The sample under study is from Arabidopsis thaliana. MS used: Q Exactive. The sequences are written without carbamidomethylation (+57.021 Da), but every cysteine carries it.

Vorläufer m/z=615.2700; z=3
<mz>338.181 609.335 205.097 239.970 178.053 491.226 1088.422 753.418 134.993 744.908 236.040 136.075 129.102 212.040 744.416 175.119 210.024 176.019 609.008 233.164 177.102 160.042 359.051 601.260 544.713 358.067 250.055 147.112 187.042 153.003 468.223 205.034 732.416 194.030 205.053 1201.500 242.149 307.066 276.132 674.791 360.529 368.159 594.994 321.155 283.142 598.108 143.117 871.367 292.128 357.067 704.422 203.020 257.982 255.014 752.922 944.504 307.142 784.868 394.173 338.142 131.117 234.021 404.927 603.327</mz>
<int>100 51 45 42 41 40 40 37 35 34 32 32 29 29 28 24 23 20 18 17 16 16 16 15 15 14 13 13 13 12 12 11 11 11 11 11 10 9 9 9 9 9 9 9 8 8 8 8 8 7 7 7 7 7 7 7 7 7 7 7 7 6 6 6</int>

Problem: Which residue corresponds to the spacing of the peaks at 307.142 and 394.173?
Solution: The gap amounts to 87.031; the matching residue is serine (S) at residue mass 87.032.

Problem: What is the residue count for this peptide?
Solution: It has 16 residues.

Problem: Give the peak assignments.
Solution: 129.10 y1-H2O; 136.08 imm Y; 147.11 y1; 177.10 a2; 205.10 b2; 276.13 b3; 292.13 AGY internal; 307.14 y2; 368.16 GYF internal; 394.17 y3; 491.23 y4; 544.71 y9++; 601.26 y10++; 674.79 y11++; 871.37 y7; 1201.50 y10

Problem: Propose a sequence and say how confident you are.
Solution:
- FGAGYFIGCDQHPSCK - 0.99

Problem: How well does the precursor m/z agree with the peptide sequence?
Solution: Computed m/z 615.2679, giving +3.5 ppm error.